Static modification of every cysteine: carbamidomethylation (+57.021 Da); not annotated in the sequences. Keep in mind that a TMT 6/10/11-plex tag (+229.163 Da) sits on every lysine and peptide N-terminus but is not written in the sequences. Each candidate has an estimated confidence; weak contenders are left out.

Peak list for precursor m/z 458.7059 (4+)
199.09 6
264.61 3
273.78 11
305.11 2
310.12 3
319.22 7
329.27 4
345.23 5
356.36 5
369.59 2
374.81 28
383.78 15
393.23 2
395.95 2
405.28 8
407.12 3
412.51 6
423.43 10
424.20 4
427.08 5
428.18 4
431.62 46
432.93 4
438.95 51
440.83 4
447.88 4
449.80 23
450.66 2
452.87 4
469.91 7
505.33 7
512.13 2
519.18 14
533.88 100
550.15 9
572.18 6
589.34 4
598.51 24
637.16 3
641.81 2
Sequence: CCSEGAEPEDHRR, probability 99%
Modifications: only the fixed ones
Precursor error: +0.3 ppm
Cleavages seen: 6 of 12
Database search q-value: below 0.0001
Protein match: GrpE protein homolog 2, mitochondrial (Grpel2, O88396)
Protein positions: 125-137
Organism: Mus musculus
Labelled peaks:
  383.78 b4(2+)
  405.28 y6(2+)
  438.95 b6-18(2+)
  469.91 y7(2+)
  505.33 y8(2+)
  533.88 y9(2+)
  550.15 b2
  598.51 y10(2+)
  637.16 b3
  641.81 y11(2+)

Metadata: The sample is from Mus musculus. Enzyme: trypsin. The peptide ions were fragmented by CID. Fragment masses are of low resolution, good to about 0.5 m/z.